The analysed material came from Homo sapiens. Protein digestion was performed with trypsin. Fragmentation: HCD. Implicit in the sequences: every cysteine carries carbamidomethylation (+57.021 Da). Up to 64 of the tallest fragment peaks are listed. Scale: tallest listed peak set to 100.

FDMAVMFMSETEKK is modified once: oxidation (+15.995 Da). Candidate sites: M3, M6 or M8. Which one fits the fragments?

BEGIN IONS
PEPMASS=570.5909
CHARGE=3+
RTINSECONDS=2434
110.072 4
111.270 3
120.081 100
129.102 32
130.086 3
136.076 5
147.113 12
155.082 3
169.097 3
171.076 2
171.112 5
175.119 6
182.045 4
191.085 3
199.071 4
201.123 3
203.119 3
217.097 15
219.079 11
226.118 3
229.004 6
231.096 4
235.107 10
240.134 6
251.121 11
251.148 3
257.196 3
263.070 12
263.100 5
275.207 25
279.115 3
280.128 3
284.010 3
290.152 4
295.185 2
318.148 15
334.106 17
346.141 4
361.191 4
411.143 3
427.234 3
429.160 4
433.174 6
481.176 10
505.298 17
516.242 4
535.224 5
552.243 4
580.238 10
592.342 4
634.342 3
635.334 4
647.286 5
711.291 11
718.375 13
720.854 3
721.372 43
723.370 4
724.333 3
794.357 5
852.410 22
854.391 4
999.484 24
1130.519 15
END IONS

The location is M3: FDM[Oxidation]AVMFMSETEKK. The fragment evidence, b4 at 481.176, b5 at 580.238 and y9 at 1130.519, agrees with M3 but not with M6. y7 at 852.410, y8 at 999.484 and y9 at 1130.519: consistent with M3, not with M8.

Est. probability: 0.99
Annotated peaks: 147.113 y1 +K, 275.207 y2 +K, 505.298 y4 +TE, 634.342 y5 +E, 721.372 y6 +S, 361.191 y6++, 852.410 y7 +M, 999.484 y8 +F, 1130.519 y9 +M, 724.333 y12++ +M[Oxidation]AV, 263.100 b2 +FD, 481.176 b4 +M[Oxidation]A, 580.238 b5 +V, 711.291 b6 +M, 129.102 y1-H2O, 130.086 y1-NH3, 257.196 y2-H2O, 346.141 b3-CH4SO, 516.242 b5-CH4SO, 647.286 b6-CH4SO, 794.357 b7-CH4SO, 235.107 a2, 171.112 internal-AV, 191.085 internal-M[Oxidation]A-CO, 219.079 internal-M[Oxidation]A, 231.096 internal-ET, 251.121 internal-MF-CO, 263.070 internal-DM[Oxidation], 279.115 internal-MF, 318.148 internal-M[Oxidation]AV, 334.106 internal-DM[Oxidation]A, 433.174 internal-DM[Oxidation]AV, 120.081 imm. F